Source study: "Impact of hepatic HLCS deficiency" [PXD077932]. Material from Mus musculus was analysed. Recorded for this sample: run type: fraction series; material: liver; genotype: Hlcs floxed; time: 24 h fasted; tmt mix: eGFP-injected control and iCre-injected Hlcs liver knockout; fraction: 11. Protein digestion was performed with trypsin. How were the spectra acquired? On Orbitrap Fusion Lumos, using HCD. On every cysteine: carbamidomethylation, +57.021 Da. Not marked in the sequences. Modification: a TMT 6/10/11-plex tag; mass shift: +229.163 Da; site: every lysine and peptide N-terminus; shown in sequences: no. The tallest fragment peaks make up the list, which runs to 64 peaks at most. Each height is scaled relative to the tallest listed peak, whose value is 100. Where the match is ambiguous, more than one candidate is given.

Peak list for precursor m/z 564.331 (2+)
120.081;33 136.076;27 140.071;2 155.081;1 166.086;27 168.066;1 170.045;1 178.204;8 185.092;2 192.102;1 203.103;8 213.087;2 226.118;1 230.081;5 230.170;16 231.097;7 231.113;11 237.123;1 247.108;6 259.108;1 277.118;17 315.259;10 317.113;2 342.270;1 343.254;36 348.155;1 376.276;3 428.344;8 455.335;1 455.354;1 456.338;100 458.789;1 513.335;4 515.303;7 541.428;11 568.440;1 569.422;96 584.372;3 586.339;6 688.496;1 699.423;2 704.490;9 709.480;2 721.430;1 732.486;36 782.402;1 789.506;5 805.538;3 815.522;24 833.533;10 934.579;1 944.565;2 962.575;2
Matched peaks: b2+ (456.338) | b3+ (569.422) | b1+ (343.254) | b4+ (732.486) | imm F (120.081) | y1+ (166.086) | imm Y (136.076) | b5-H2O+ (815.522) | y2-H2O+ (277.118) | tag ion (230.170) | a3+ (541.428) | a1+ (315.259) | b5+ (833.533) | a4+ (704.490) | a2+ (428.344) | TE-CO internal (203.103) | TE internal (231.097) | a5+ (805.538) | b6+ (962.575) | TE-H2O internal (213.087) | b6-H2O+ (944.565) | a6+ (934.579)
Top candidate: LLIYTEF
Certainty: 98%
Modifications: only the fixed ones
Chemical formula: C53[13C]4H87N8[15N]O14
From protein: Homogentisate 1,2-dioxygenase (Hgd, O09173)
Protein positions: 163-169
Organism: Mus musculus
Measured neutral mass: 1126.647 Da
Termini: one end was not made by the enzyme